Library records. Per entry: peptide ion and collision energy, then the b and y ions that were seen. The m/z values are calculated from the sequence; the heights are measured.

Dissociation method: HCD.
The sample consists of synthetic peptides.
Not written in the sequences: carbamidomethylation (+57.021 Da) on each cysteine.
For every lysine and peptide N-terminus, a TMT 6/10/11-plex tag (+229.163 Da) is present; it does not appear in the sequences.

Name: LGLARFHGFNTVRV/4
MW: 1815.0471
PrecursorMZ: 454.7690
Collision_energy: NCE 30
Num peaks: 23
118.086 3 y1
274.187 8 y2
294.677 2 y5 2+
342.213 34 b7 3+
343.254 3 b1
361.220 34 b8 3+
370.753 12 b5 2+
373.256 21 y3
400.276 7 b2
410.243 7 b9 3+
444.287 18 b6 2+
448.258 18 b10 3+
474.303 34 y4
481.940 2 b11 3+
512.816 36 b7 2+
541.327 100 b8 2+
588.346 54 y5
614.861 15 b9 2+
652.355 2 y11 2+
671.883 9 b10 2+
735.415 7 y6
737.407 3 y13 2+
792.436 5 y7

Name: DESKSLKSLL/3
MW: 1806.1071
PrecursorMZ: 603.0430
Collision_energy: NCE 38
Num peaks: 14
132.102 5 y1
245.186 4 y2
345.197 100 b1
459.768 35 b4 2+
474.240 58 b2
503.284 35 b5 2+
559.827 38 b6 2+
561.272 18 b3
667.445 73 y8 2+
731.966 91 y9 2+
738.455 7 b7 2+
889.592 22 y6
918.530 5 b4
1118.646 5 b6

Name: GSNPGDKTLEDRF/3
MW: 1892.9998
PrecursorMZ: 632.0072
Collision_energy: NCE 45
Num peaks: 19
166.086 10 y1
287.192 21 b1
322.187 93 y2
374.224 31 b2
437.214 37 y3
488.267 100 b3
557.816 15 b7 2+
566.257 6 y4
569.327 15 y7 2+
585.319 6 b4
608.340 22 b8 2+
642.341 13 b5
664.882 7 b9 2+
679.341 10 y5
703.878 14 y10 2+
729.404 9 b10 2+
757.368 54 b6
780.389 8 y6
786.917 15 b11 2+

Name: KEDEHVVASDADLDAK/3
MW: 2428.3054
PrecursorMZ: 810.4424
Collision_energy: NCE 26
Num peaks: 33
376.276 11 y1
416.252 24 b3 2+
447.313 36 y2
480.774 10 b4 2+
549.303 60 b5 2+
562.340 21 y3
587.428 1 b1
598.837 100 b6 2+
648.372 79 b7 2+
675.424 21 y4
683.890 59 b8 2+
716.471 1 b2
727.406 12 b9 2+
735.393 4 y12 2+
784.920 52 b10 2+
790.451 20 y5
799.915 6 y13 2+
820.438 22 b11 2+
831.498 13 b3
861.488 23 y6
877.952 39 b12 2+
934.494 16 b13 2+
960.540 4 b4
976.515 15 y7
992.007 31 b14 2+
1027.526 6 b15 2+
1063.547 31 y8
1097.599 4 b5
1134.584 35 y9
1196.668 2 b6
1233.652 31 y10
1332.721 6 y11
1598.822 3 y13

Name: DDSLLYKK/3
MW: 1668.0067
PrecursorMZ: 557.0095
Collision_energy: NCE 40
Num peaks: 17
345.197 41 b1
367.270 8 y2 2+
376.276 76 y1
448.802 20 y3 2+
460.224 100 b2
505.344 18 y4 2+
547.256 50 b3
561.886 11 y5 2+
605.402 54 y6 2+
647.376 22 b7 2+
660.340 70 b4
662.916 26 y7 2+
733.534 16 y2
773.424 67 b5
896.597 22 y3
936.488 35 b6
1009.681 12 y4

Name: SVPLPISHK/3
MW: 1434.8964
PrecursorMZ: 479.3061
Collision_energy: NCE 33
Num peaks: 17
257.171 31 y2 2+
300.687 30 y3 2+
317.202 3 b1
357.229 3 y4 2+
376.276 34 y1
405.755 32 y5 2+
416.271 53 b2
510.824 3 y7 2+
513.323 31 b3
530.821 1 b8 2+
600.367 57 y3
626.407 100 b4
713.451 12 y4
723.460 1 b5
810.503 12 y5
836.544 5 b6
923.576 5 b7

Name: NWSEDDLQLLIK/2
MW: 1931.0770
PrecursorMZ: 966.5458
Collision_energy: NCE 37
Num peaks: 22
344.213 63 b1
376.276 100 y1
489.360 59 y2
530.292 29 b2
602.444 46 y3
617.324 19 b3
715.528 29 y4
746.367 18 b4
843.586 15 y5
861.394 39 b5
956.671 27 y6
976.421 91 b6
1071.698 16 y7
1089.505 32 b7
1186.724 9 y8
1217.564 54 b8
1315.767 5 y9
1330.648 34 b9
1402.799 11 y10
1443.732 23 b10
1556.816 10 b11
1588.878 6 y11

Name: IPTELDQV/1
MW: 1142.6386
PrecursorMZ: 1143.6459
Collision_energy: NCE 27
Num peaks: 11
246.145 2 y2
343.254 85 b1
440.307 2 b2
474.256 1 y4
541.355 8 b3
603.298 2 y5
670.397 28 b4
783.481 22 b5
801.399 100 y7
898.508 71 b6
1026.567 25 b7

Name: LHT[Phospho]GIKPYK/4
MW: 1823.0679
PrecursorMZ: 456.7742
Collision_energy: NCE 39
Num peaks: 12
240.660 22 b2 2+
318.700 22 y3 2+
331.167 5 b3 2+
343.254 85 b1
359.678 7 b4 2+
376.276 75 y1
480.313 33 b2
497.328 87 y4 2+
539.339 53 y2
553.871 9 y5 2+
582.381 30 y6 2+
636.392 100 y3